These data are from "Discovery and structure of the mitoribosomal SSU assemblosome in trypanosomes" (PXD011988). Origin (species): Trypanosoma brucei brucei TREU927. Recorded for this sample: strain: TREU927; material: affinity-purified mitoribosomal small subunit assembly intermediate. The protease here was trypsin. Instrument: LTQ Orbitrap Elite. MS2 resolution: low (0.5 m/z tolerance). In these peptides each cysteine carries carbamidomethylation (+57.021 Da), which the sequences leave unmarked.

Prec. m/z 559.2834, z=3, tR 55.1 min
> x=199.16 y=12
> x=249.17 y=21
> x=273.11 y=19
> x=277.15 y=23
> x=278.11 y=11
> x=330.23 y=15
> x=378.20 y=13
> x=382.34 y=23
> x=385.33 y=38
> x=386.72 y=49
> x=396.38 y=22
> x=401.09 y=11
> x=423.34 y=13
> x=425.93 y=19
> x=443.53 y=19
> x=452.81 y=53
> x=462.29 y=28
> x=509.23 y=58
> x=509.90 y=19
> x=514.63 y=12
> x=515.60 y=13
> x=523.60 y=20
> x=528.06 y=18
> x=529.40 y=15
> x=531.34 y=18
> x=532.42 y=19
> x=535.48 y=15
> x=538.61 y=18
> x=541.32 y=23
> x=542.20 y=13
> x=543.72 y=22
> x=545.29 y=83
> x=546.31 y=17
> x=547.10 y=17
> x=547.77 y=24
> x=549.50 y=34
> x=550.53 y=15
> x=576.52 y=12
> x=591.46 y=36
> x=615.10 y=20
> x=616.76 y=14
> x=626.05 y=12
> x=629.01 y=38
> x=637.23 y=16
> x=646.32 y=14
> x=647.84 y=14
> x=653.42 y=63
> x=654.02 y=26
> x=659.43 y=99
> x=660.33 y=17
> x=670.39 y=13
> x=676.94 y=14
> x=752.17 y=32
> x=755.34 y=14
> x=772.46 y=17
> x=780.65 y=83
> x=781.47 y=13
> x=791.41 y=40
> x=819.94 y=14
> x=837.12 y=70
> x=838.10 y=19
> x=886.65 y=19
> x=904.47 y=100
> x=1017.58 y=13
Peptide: QSWGQGFLINCPLR
Probability: 90%
Other candidates: none in contention
Formula: C75H114N22O20S
Precursor mass error: -1.0 ppm
Matched intensity: 39%
Protein: Uncharacterized protein (Tb06.4F7.230, Q586A6)
Organism: Trypanosoma brucei
Residues whose order the peaks leave open: Q1-F7, P12-R14
Ion assignments: 199.16 (b(2)-17) | 330.23 (y(5)^2+) | 385.33 (y(3)) | 386.72 (y(6)^2+) | 396.38 (b(7)^2+) | 443.53 (y(7)^2+) | 452.81 (b(8)^2+) | 509.23 (b(9)^2+) | 545.29 (y(4)) | 546.31 (y(4) 13C) | 646.32 (b(11)^2+) | 659.43 (y(5)) | 660.33 (y(5) 13C) | 772.46 (y(6)) | 791.41 (b(7)) | 904.47 (b(8)) | 1017.58 (b(9))